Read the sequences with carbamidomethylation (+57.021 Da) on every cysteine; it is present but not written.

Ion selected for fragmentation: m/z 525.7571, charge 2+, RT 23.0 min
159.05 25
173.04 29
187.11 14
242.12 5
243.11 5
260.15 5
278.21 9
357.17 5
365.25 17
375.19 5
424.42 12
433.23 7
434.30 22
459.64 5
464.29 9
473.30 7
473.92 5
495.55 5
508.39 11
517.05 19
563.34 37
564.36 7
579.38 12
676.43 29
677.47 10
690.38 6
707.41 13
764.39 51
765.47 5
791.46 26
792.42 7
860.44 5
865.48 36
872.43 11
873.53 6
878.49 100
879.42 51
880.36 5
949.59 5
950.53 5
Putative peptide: TASDLESTAR (prob. 0.99)
Modifications: none | Molecular formula: C41H71N13O19 | Calculated mass: 1049.4989 Da | Error: +0.7 ppm | Matched intensity: 57% | Cleavages seen: 6 of 9 | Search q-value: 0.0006 | Measured neutral mass: 1049.500 Da
Identified fragments: 173.04 (b2), 242.12 (b3-H2O), 260.15 (b3), 357.17 (b4-H2O), 375.19 (b4), 434.30 (y4), 517.05 (precursor-H2O++), 563.34 (y5), 564.36 (y5 isotope), 676.43 (y6), 677.47 (y6 isotope), 791.46 (y7), 792.42 (y7 isotope), 860.44 (y8-H2O), 878.49 (y8), 879.42 (y8 isotope), 949.59 (y9)

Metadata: Experimental condition: organism: enrichment culture (Acetobacterium wieringae and Comamonas sp.); material: cells; medium: H2/bicarbonate minimal medium; treatment: isoprene; time: 10 days. Proteolytic enzyme: trypsin. Instrument used: Orbitrap Fusion Lumos. Fragmentation used: HCD. Fragments were measured at unit resolution, so match them within 0.5 m/z.